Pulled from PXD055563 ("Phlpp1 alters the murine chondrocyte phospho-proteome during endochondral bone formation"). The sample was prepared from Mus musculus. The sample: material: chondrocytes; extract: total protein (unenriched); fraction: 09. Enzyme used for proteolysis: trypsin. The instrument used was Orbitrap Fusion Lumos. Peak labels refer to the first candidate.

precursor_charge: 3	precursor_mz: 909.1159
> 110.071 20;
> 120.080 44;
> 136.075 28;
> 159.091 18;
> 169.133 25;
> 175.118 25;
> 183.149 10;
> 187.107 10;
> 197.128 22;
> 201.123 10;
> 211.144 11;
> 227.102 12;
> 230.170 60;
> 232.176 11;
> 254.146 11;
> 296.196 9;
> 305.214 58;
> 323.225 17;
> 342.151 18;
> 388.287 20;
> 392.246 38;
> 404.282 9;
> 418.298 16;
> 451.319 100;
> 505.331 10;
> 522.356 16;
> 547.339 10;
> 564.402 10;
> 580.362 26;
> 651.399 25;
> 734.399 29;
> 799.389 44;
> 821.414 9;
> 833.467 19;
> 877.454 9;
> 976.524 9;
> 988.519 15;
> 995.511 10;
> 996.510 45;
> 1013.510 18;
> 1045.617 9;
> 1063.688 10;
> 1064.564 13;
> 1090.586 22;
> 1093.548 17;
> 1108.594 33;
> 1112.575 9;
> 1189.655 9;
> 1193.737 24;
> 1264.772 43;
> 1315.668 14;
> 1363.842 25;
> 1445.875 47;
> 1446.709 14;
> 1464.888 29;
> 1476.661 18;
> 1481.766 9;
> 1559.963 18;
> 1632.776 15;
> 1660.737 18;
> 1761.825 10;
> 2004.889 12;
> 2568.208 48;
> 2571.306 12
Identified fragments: none made
Match: no reliable match
Neutral mass: 2724.326 Da